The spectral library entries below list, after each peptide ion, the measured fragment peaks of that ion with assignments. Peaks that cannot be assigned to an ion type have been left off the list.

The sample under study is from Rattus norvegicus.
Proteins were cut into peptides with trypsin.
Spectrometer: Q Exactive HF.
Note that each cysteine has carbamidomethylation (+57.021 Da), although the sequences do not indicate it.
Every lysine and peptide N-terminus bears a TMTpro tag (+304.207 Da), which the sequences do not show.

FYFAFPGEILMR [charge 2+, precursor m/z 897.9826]
* 120.0807|33 imm F
* 136.0756|8 imm Y
* 158.0922|8 y1-NH3
* 175.1188|56 y1
* 284.1241|40 PGE internal
* 289.1330|11 y2-NH3
* 305.2143|31 cleaved tag
* 306.1593|8 y2
* 382.1757|6 YFA internal
* 397.2080|25 PGEI internal
* 402.2168|8 y3-NH3
* 419.2426|11 y3
* 424.2877|39 a1
* 452.2826|82 b1
* 510.2919|11 PGEIL internal
* 532.3271|46 y4
* 587.3513|15 a2
* 615.3464|48 b2
* 641.3325|7 PGEILM internal
* 718.3898|7 y6
* 734.4227|18 a3
* 762.4155|51 b3
* 798.4177|33 y7-NH3
* 805.4575|7 a4
* 833.4514|99 b4
* 945.4859|13 y8-NH3
* 952.5253|21 a5
* 962.5127|20 y8
* 963.5147|24 y8 iso1
* 980.5193|47 b5
* 981.5224|57 b5 iso1
* 1033.5496|58 y9
* 1180.6180|68 y10
* 1263.6365|21 b8
* 1343.6815|100 y11
How sure: 99%

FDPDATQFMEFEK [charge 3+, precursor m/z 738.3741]
* 120.0806|39 imm F
* 155.0814|5 AT-H2O internal
* 173.0918|2 AT internal
* 212.1027|4 TQ-H2O internal
* 213.0868|13 DP internal
* 230.1133|13 TQ internal
* 233.0951|3 ME-CO internal
* 248.1391|3 QF-CO internal
* 251.1212|11 FM-CO internal
* 261.0901|9 ME internal
* 276.1340|3 QF internal
* 279.1159|6 FM internal
* 284.1239|4 PDA internal
* 305.2142|7 cleaved tag
* 408.1585|5 FME internal
* 424.2881|2 a1
* 451.3195|53 y1
* 452.2824|11 b1
* 562.3520|10 y2-H2O
* 567.3092|100 b2
* 580.3619|48 y2
* 664.3616|9 b3
* 709.4205|2 y3-H2O
* 727.4305|54 y3
* 779.3887|100 b4
* 822.4310|4 a5
* 838.4624|10 y4-H2O
* 850.4255|74 b5
* 856.4723|34 y4
* 923.4780|5 a6
* 933.4627|59 b6-H2O
* 951.4740|41 b6
* 987.5131|20 y5
* 1051.5374|4 a7
* 1061.5215|21 b7-H2O
* 1079.5323|31 b7
* 1134.5811|9 y6
* 1198.6060|2 a8
* 1208.5844|3 b8-H2O
* 1226.6001|22 b8
How sure: 99%

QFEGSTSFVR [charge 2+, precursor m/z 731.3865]
* 120.0807|7 imm F
* 158.0922|2 y1-NH3
* 175.1188|14 y1
* 257.1606|2 y2-NH3
* 274.1873|1 y2
* 305.2143|3 cleaved tag
* 404.2295|1 y3-NH3
* 405.2780|2 a1
* 421.2555|1 y3
* 433.2726|9 b1
* 508.2877|2 y4
* 580.3398|3 b2
* 609.3348|2 y5
* 696.3674|1 y6
* 709.3807|7 b3
* 722.3808|3 prec-H2O^2
* 753.3883|16 y7
* 766.4050|3 b4
* 835.4241|1 b5-H2O
* 853.4368|3 b5
* 882.4305|4 y8
* 936.4746|2 b6-H2O
* 954.4847|2 b6
* 1023.5056|7 b7-H2O
* 1029.4994|12 y9
* 1041.5161|5 b7
* 1160.5906|2 a8
* 1170.5732|2 b8-H2O
* 1188.5830|3 b8
* 1461.7640|100 prec
How sure: 99%

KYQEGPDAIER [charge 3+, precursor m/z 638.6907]
* 175.1188|59 y1
* 305.2143|28 cleaved tag
* 488.2827|100 y4
* 700.3623|12 y6
* 737.5157|13 b1
* 757.3835|68 y7
* 886.4243|21 y8
* 1014.4845|15 y9
* 1028.6378|18 b3
* 1157.6805|25 b4
* 1177.5472|45 y10
* 1214.7018|18 b5
* 1426.7823|68 b7
How sure: 99%